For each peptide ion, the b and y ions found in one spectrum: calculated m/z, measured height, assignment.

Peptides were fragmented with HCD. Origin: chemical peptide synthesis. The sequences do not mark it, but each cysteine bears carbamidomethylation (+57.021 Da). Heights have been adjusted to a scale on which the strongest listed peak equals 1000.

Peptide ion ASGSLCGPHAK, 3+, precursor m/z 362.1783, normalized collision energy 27
(147.113; 96) "y1"
(159.076; 212) "b2"
(218.150; 125) "y2"
(335.160; 171) "y6(2+)"
(355.209; 145) "y3"
(391.703; 157) "y7(2+)"
(435.219; 96) "y8(2+)"
(452.262; 205) "y4"
(463.729; 119) "y9(2+)"
(509.283; 541) "y5"
(669.314; 1000) "y6"
(782.398; 243) "y7"
(869.430; 97) "y8"
(926.451; 60) "y9"

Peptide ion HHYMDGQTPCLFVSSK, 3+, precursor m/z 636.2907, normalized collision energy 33
(147.113; 124) "y1"
(234.145; 105) "y2"
(275.125; 441) "b2"
(285.118; 23) "b4(2+)"
(321.177; 259) "y3"
(342.632; 150) "b5(2+)"
(371.142; 116) "b6(2+)"
(420.245; 176) "y4"
(435.172; 125) "b7(2+)"
(438.188; 221) "b3"
(469.244; 486) "y8(2+)"
(485.695; 85) "b8(2+)"
(519.768; 23) "y9(2+)"
(567.314; 215) "y5"
(569.229; 126) "b4"
(680.398; 269) "y6"
(684.256; 194) "b5"
(741.277; 217) "b6"
(840.428; 289) "y7"
(869.336; 316) "b7"
(937.481; 1000) "y8"
(970.384; 85) "b8"
(1038.529; 86) "y9"

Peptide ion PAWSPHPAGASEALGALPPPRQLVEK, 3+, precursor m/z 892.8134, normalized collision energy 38
(147.113; 98) "y1"
(169.097; 289) "b2"
(355.176; 74) "b3"
(442.208; 88) "b4"
(483.790; 97) "y8(2+)"
(532.317; 210) "y9(2+)"
(594.775; 193) "b12(2+)"
(630.294; 256) "b13(2+)"
(676.320; 100) "b6"
(869.520; 117) "y7"
(966.573; 313) "y8"
(1059.501; 71) "b11"
(1063.626; 1000) "y9"
(1176.710; 87) "y10"
(1188.543; 106) "b12"
(1259.580; 149) "b13"
(1304.769; 120) "y12"

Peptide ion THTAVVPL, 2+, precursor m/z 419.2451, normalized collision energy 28
(132.102; 5) "y1"
(229.155; 1000) "y2"
(239.114; 119) "b2"
(255.637; 1) "b5(2+)"
(305.171; 3) "b6(2+)"
(328.223; 14) "y3"
(340.162; 56) "b3"
(353.698; 3) "b7(2+)"
(411.199; 114) "b4"
(510.267; 344) "b5"
(609.336; 243) "b6"

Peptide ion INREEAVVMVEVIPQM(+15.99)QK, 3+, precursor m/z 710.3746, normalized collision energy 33
(147.113; 111) "y1"
(228.134; 52) "b2"
(324.163; 180) "y5(2+)"
(406.717; 51) "b7(2+)"
(422.207; 170) "y3"
(456.251; 149) "b8(2+)"
(521.771; 137) "b9(2+)"
(550.265; 40) "y4"
(647.318; 1000) "y5"
(713.358; 120) "b6"
(760.402; 198) "y6"
(812.426; 377) "b7"
(859.471; 118) "y7"
(911.495; 562) "b8"
(988.513; 83) "y8"
(1042.535; 438) "b9"
(1270.646; 224) "b11"
(1369.714; 39) "b12"

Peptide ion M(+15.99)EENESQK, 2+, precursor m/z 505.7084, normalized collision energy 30
(147.113; 522) "y1"
(277.085; 485) "b2"
(362.203; 490) "y3"
(605.289; 649) "y5"
(734.332; 1000) "y6"

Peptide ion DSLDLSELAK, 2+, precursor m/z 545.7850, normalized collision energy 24
(147.113; 216) "y1"
(203.066; 284) "b2"
(218.150; 68) "y2"
(316.150; 90) "b3"
(431.177; 189) "b4"
(444.755; 245) "y8(2+)"
(460.277; 63) "y4"
(544.261; 75) "b5"
(547.309; 369) "y5"
(631.293; 130) "b6"
(660.393; 408) "y6"
(775.420; 1000) "y7"
(888.504; 383) "y8"

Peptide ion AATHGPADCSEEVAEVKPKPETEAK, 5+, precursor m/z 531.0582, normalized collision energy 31
(143.081; 166) "b2"
(147.113; 140) "y1"
(218.150; 332) "y2"
(219.608; 13) "b5(2+)"
(244.129; 19) "b3"
(268.135; 33) "b6(2+)"
(303.653; 42) "b7(2+)"
(337.671; 94) "y6(2+)"
(361.167; 211) "b8(2+)"
(376.220; 45) "y10(3+)"
(381.188; 94) "b4"
(419.235; 18) "y11(3+)"
(438.210; 158) "b5"
(441.182; 83) "b9(2+)"
(442.914; 155) "y12(3+)"
(448.240; 61) "y4"
(450.245; 125) "y8(2+)"
(475.936; 128) "y13(3+)"
(514.293; 183) "y9(2+)"
(518.951; 64) "y14(3+)"
(535.262; 142) "b6"
(549.219; 36) "b11(2+)"
(561.965; 77) "y15(3+)"
(563.827; 238) "y10(2+)"
(577.283; 38) "y5"
(590.976; 254) "y16(3+)"
(606.299; 227) "b7"
(613.741; 42) "b12(2+)"
(628.348; 278) "y11(2+)"
(644.319; 145) "y17(3+)"
(663.867; 1000) "y12(2+)"
(674.336; 244) "y6"
(713.401; 477) "y13(2+)"
(721.326; 444) "b8"
(777.922; 492) "y14(2+)"
(842.444; 157) "y15(2+)"
(881.357; 38) "b9"
(885.960; 163) "y16(2+)"
(899.483; 355) "y8"
(968.389; 27) "b10"
(1027.578; 53) "y9"
(1126.647; 19) "y10"

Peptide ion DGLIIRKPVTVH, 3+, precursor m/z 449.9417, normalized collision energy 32
(156.077; 1000) "y1"
(173.056; 83) "b2"
(255.145; 123) "y2"
(276.661; 57) "y5(2+)"
(286.140; 158) "b3"
(356.193; 78) "y3"
(399.224; 17) "b4"
(418.759; 60) "y7(2+)"
(455.261; 52) "y4"
(475.301; 342) "y8(2+)"
(531.843; 535) "y9(2+)"
(552.314; 96) "y5"
(588.385; 79) "y10(2+)"
(616.896; 59) "y11(2+)"
(680.409; 17) "y6"
(796.504; 48) "b7"
(836.510; 10) "y7"